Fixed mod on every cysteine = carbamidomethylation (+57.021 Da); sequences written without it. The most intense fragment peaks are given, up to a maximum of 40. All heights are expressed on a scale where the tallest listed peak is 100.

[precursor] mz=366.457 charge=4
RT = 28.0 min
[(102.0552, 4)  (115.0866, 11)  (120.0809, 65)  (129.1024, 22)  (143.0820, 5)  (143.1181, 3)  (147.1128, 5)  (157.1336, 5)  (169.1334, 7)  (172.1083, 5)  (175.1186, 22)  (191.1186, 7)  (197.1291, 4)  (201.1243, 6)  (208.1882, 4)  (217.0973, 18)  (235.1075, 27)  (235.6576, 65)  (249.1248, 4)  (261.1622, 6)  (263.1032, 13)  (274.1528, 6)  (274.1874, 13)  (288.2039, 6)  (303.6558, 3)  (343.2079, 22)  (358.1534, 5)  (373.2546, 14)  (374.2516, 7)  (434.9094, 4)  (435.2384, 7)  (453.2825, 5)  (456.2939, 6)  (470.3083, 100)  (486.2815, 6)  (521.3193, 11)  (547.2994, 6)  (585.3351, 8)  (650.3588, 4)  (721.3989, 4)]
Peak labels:
| m/z | ion |
|---|---|
| 175.1186 | y1 |
| 374.2516 | y3 |
| 521.3193 | y4 |
| 261.1622 | y4²⁺ |
| 650.3588 | y5 |
| 721.3989 | y6 |
| 143.0820 | b2 |
| 115.0866 | a2 |
| 102.0552 | imm. E |
| 120.0809 | imm. F |
Proposed sequence: AAQTKLEAEFAKR 0.99
Modified residues: none | Formula: C64H107N19O20 | Theoretical neutral mass: 1461.7940 Da | Bond coverage: 6 of 12 | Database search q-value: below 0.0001 | Observed mass: 1461.799 Da

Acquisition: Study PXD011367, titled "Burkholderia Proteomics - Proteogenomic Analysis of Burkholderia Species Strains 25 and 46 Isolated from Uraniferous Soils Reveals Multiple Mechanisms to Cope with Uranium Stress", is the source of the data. The sample material stems from Burkholderia sp. H5.7(2011). Recorded for this sample: strain: SRS-46; genome: SAMN08567954; material: cells; treatment: uranyl nitrate; dose: 1000 µM uranium; time: 1 day; medium: 4 M medium with 0.04% yeast extract. Digest: trypsin. Which instrument? Q Exactive.